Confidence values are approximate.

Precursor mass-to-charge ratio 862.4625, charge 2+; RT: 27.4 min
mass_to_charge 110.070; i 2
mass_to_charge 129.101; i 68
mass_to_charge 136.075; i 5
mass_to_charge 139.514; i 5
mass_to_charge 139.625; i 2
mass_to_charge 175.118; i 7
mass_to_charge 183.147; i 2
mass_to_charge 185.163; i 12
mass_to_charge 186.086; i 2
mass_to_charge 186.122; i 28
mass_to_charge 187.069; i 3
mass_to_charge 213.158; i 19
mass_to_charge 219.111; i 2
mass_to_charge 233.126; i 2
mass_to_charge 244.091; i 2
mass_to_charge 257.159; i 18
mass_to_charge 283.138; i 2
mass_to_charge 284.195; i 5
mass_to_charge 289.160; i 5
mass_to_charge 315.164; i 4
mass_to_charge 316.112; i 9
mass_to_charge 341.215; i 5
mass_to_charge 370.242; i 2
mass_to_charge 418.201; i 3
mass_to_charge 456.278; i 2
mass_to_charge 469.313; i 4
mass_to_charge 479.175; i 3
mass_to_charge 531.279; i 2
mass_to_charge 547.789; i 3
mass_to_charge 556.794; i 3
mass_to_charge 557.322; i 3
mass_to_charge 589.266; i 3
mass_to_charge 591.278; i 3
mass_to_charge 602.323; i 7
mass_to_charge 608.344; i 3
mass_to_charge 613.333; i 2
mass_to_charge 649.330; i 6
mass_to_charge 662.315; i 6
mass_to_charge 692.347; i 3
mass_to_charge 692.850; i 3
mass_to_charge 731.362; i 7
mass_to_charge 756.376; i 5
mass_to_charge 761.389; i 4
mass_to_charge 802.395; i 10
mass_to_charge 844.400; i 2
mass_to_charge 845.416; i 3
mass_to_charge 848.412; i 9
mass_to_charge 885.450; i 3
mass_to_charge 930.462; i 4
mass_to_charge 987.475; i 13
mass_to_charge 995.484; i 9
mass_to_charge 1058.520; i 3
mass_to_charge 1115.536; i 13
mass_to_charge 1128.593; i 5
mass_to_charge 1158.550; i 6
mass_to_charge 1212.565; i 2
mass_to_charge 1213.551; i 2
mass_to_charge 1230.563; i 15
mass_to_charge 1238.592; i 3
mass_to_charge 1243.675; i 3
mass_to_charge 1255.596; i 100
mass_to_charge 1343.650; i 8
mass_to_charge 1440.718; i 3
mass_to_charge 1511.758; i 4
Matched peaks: 175.118 y1+ +R, 591.278 y7+, 662.315 y8+ +A, 761.389 y9+ +V, 848.412 y10+ +S, 995.484 y11+ +F, 1158.550 y12+ +Y, 1255.596 y13+ +P, 692.347 y14++ +K, 1440.718 y15+ +G, 1511.758 y16+ +A, 756.376 y16++, 213.158 b2+ +VL, 284.195 b3+ +A, 341.215 b4+ +G, 469.313 b5+ +K, 1238.592 y13-NH3+, 602.323 b12-NH3++, 185.163 a2+, 186.122 internal GK, 257.159 internal AGK, 315.164 internal VASG, 370.242 internal LAGK, 136.075 imm(Y), 692.850 y14++ isotope
What it could be:
1) VLAGKPYFSVASGGGTGR (prob. 99%)
Mods: none | Chemical formula: C77H122N22O23 | Precursor error: +3.0 ppm | Backbone bonds with an ion: 11 of 17 | Precursor neutral mass: 1722.910 Da
Likely co-fragmented peptide: KVEVTKENTTIIDGAGQAEAIENR (3+), giving 289.160 y2+, 418.201 y3+, 456.278 b4+, 557.322 b5+, 731.362 y6+, 802.395 y7+, 930.462 y8+, 987.475 y9+, 1058.520 y10+, 1115.536 y11+, 1230.563 y12+, 1243.675 b11+, 1343.650 y13+

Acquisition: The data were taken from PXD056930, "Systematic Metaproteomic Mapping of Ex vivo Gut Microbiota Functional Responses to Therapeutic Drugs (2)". For digestion, trypsin was used. The instrument was Orbitrap Exploris 480, and the fragmentation method was HCD.